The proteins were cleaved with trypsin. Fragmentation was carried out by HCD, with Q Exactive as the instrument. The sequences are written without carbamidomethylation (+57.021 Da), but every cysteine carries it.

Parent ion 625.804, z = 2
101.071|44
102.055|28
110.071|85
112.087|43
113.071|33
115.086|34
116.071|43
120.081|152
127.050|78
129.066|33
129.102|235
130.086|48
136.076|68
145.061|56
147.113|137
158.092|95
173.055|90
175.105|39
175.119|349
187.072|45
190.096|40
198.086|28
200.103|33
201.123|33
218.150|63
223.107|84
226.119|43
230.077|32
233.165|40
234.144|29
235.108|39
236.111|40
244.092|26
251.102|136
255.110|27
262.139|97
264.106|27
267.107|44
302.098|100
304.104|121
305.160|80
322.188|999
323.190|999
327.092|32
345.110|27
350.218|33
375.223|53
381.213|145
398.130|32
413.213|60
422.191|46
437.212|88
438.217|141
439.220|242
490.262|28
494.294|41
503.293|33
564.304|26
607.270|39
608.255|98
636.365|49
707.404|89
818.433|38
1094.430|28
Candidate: GDGDAQAAAIYAK
Confidence: very high
Molecular formula: C53H83N15O20; Calculated mass: 1249.5939 Da; Observed mass: 1249.593 Da; Order not fixed by the main ion series: G1-D2, D4-Q6
Assignments:
y1: 147.113
y2: 218.150
y3: 381.213
y4: 494.294
y6: 636.365
y7: 707.404
b2: 173.055
b3: 230.077
y1-H2O: 129.102
y1-NH3: 130.086
y2-NH3: 201.123
y8-NH3: 818.433
b4-H2O: 327.092
b5-H2O: 398.130
a2: 145.061
imm Q: 101.071
imm Y: 136.076